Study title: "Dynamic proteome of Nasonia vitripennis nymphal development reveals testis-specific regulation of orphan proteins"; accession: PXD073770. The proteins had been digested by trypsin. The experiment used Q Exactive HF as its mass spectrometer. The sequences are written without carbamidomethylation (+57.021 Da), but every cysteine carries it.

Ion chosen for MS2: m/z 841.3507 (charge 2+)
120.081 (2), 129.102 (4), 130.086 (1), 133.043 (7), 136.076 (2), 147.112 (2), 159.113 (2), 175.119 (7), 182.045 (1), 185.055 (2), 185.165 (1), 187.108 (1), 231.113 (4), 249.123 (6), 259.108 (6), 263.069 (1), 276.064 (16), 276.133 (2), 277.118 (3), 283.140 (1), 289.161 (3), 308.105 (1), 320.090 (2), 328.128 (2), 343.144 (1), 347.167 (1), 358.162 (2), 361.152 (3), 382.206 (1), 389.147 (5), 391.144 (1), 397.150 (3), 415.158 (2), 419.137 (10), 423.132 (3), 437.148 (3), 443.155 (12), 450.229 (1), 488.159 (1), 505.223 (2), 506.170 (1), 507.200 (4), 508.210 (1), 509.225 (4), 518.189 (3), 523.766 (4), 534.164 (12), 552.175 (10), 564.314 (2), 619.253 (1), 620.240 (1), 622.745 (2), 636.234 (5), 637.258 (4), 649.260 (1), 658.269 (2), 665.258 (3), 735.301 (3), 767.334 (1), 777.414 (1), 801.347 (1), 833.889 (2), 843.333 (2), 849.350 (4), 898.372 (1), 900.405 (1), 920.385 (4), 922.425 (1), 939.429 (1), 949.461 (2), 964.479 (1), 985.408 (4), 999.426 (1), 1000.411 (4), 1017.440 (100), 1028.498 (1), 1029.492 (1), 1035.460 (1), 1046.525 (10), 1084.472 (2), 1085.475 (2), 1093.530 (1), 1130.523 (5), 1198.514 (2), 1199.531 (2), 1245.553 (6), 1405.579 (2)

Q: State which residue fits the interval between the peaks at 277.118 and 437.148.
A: The step is 160.030; cysteine (C) with carbamidomethylation has residue mass 160.031 and matches it.

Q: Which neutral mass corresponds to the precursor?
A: From (m/z − 1.00728) × 2 we get 1680.687 Da.

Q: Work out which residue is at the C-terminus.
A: R, that is, arginine.

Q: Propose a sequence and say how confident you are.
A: EFCDIPANVECGDR (prob. 0.99)

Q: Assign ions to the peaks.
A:
mz,ion
120.081,imm. F
133.043,imm. C(cam)
175.119,y1
249.123,a2
259.108,b2-H2O
276.064,internal CD
277.118,b2
283.140,internal PAN
308.105,internal FC
347.167,y3
382.206,internal PANV
389.147,internal CDI
419.137,b3-H2O
423.132,internal FCD
437.148,b3
507.200,y4
509.225,y9++
534.164,b4-H2O
552.175,b4
636.234,y5
665.258,b5
735.301,y6
849.350,y7
920.385,y8
999.426,y9-H2O
1000.411,y9-NH3
1017.440,y9
1130.523,y10
1245.553,y11
1405.579,y12

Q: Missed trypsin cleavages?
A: No, none.

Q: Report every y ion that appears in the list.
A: y1, y3, y4, y5, y6, y7, y8, y9, y10, y11 and y12.

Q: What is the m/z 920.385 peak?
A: That's y8 at m/z 920.385, in other words the last 8 residues (ANVECGDR), charge 1+.

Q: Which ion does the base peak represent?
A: Identity of m/z 1017.440: y9 - the last 9 residues (PANVECGDR), charge 1+.